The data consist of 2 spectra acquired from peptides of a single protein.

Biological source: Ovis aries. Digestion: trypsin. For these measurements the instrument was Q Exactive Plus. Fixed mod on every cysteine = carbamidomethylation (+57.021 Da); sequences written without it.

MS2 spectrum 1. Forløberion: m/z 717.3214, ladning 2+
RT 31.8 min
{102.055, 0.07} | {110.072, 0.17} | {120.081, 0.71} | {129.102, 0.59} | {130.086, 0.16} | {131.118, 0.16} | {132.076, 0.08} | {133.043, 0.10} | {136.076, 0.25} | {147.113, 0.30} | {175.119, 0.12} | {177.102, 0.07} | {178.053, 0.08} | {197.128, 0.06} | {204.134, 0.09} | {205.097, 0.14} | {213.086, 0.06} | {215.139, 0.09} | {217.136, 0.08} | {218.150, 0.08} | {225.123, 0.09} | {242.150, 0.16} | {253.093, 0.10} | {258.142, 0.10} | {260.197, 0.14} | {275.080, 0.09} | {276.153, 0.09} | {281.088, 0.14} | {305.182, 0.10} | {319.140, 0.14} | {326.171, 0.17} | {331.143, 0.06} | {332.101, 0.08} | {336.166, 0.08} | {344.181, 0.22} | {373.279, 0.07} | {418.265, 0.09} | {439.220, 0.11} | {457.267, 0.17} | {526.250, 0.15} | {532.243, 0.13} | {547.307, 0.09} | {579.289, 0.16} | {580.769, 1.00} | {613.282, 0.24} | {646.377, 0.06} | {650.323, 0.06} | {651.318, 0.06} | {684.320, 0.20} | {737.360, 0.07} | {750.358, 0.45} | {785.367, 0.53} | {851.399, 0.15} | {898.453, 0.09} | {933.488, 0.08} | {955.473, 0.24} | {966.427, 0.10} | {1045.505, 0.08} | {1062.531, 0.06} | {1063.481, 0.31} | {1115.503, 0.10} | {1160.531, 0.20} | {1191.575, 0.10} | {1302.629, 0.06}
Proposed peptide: FGNCGITASSYEK (confident)
Peak assignments:
120.08: F immonium
129.10: y1-H2O
785.37: y7
147.11: y1
136.08: Y immonium
955.47: y9
613.28: y5
684.32: y6
130.09: y1-NH3
526.25: y4
205.10: b2
319.14: b3
439.22: y3
258.14: y2-H2O
133.04: C(cam) immonium
1115.50: y10
898.45: y8
276.15: y2
332.10: int(GNC)
102.06: E immonium
177.10: a2
331.14: int(CGI)
Probably co-isolated: IQEEGTEVELTGK/2 at m/z 716.86, with y2 204.13, b2 242.15, y3 305.18, y4 418.27, y5 547.31, y6 646.38, y9 933.49, y10 1062.53, y11 1191.58

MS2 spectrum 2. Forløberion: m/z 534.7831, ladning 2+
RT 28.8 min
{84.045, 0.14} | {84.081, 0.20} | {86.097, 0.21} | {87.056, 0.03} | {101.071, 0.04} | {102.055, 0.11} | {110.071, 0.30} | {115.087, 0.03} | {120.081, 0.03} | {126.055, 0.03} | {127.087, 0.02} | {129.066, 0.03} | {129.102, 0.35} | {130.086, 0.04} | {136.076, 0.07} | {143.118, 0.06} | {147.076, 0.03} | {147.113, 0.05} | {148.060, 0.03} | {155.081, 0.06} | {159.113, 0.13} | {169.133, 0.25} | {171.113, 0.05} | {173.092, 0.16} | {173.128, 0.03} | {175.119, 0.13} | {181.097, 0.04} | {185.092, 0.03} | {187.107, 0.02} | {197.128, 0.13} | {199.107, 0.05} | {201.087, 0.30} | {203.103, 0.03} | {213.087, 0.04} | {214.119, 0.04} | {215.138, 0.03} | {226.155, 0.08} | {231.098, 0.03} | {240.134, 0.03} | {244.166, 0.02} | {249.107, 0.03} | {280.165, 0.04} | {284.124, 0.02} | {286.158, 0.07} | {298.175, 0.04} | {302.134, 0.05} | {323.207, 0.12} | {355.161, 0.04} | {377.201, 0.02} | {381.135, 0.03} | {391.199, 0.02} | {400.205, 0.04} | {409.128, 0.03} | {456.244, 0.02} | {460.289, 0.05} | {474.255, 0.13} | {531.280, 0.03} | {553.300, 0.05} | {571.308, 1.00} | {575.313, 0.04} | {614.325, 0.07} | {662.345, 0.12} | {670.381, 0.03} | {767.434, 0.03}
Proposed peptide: AETPVPPKTE (confident)
Peak assignments:
571.31: y5
201.09: b2
84.08: K-NH3 immonium
173.09: a2
84.05: E-H2O immonium
474.26: y4
323.21: int(PPK)
102.06: E immonium
286.16: y5 2+
302.13: b3
553.30: y5-H2O
298.18: int(TPV)
280.17: int(TPV-H2O)
249.11: y2
231.10: y2-H2O
670.38: y6
148.06: y1
767.43: y7
377.20: y3
284.12: b3-H2O
456.24: y4-H2O

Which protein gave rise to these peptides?
Uncharacterized protein (LOC101111693, A0AC11DWU9).

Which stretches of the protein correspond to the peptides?
FGNCGITASSYEK (549-561), AETPVPPKTE (781-790).

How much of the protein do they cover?
The peptides include 23 of the 790 residues of the protein (3%).